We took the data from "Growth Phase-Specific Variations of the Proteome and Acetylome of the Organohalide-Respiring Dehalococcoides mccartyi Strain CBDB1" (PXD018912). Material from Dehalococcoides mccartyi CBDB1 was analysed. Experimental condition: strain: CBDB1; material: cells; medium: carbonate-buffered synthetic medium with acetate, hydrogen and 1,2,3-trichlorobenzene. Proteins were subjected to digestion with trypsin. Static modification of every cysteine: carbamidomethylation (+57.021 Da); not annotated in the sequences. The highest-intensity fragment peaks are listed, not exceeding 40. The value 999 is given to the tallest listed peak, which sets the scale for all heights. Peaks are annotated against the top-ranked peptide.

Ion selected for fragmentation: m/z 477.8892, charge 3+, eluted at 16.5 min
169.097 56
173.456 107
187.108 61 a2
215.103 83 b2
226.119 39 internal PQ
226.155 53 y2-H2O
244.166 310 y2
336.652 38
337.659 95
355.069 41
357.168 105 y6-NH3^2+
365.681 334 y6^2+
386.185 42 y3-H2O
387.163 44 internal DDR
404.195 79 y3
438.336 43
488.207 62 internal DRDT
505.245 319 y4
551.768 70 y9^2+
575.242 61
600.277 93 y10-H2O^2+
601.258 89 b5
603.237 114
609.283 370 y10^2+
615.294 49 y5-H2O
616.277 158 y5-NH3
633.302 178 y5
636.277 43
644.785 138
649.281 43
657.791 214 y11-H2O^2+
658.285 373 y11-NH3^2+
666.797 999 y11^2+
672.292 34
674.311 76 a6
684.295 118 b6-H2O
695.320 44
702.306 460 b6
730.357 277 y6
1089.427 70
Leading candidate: VDDRDTPQTCPK (99%)
Formula: C57H94N18O23S; Theoretical neutral mass: 1430.6460 Da; Precursor error: -0.2 ppm; From protein: Putative regulatory protein FmdB zinc ribbon domain-containing protein (cbdbA1662, A0A916KND6); Measured neutral mass: 1430.646 Da